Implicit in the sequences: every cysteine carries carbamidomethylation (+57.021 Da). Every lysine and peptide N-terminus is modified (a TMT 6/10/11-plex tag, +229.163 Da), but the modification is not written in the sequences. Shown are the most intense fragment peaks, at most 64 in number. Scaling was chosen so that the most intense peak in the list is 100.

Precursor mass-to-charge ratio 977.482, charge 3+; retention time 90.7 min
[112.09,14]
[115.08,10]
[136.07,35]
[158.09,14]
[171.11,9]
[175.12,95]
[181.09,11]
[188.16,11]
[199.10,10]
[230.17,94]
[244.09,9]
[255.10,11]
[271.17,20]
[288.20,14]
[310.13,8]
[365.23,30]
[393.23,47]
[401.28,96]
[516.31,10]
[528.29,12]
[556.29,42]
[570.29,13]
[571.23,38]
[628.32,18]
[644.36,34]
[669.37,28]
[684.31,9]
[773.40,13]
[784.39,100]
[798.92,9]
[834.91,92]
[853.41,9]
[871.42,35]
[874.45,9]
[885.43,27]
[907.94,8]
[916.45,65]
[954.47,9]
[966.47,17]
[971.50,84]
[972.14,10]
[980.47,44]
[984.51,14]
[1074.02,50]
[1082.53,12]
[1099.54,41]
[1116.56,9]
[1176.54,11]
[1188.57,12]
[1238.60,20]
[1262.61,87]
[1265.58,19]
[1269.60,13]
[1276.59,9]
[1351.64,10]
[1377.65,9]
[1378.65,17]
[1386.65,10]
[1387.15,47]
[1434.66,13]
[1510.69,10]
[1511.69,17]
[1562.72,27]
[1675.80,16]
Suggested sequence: YYLDSLDRIGAGDYQPTEQDILR (0.99)
Elemental formula: C127[13C]4H201N32[15N]O43 | Theoretical neutral mass: 2929.4661 Da | Source protein: Guanine nucleotide-binding protein G(o) subunit alpha (Gnao1, P18872) | Organism: Mus musculus | Precursor neutral mass: 2929.424 Da
Matched peaks:
b4 784.39
y3 401.28
y1 175.12
intact tag 230.17
b13²⁺ 834.91
y10 1262.61
y8 971.50
y19²⁺ 1074.02
b1 393.23
b15²⁺ 980.47
b2 556.29
b7 1099.54
internal PTEQD 571.23
immonium Y 136.07
b5 871.42
y5 644.36
a1 365.23
b3 669.37
y14 1562.72
b8-NH3 1238.60
y2-NH3 271.17
b20²⁺ 1265.58
b8²⁺ 628.32
y15 1675.80
immonium R-NH3 112.09
b6 984.51
y2 288.20
y1-NH3 158.09
y12 1434.66
y6 773.40
y22²⁺ 1269.60
y9-NH3 1082.53
a2 528.29
internal PT-H2O 181.09
y4 516.31
internal PT 199.10
internal QD 244.09
y11 1377.65
y7 874.45
b5-H2O 853.41
internal IG 171.11
internal PTEQDI 684.31
y8-NH3 954.47

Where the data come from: Taxonomy: Mus musculus. The sample: run type: fraction series; material: striatum; mixed conditions: vehicle + L-dopa and sitagliptin + L-dopa; fraction: fraction 07. Digestion enzyme: trypsin. Mass spectrometer Orbitrap Exploris 240, fragmentation HCD.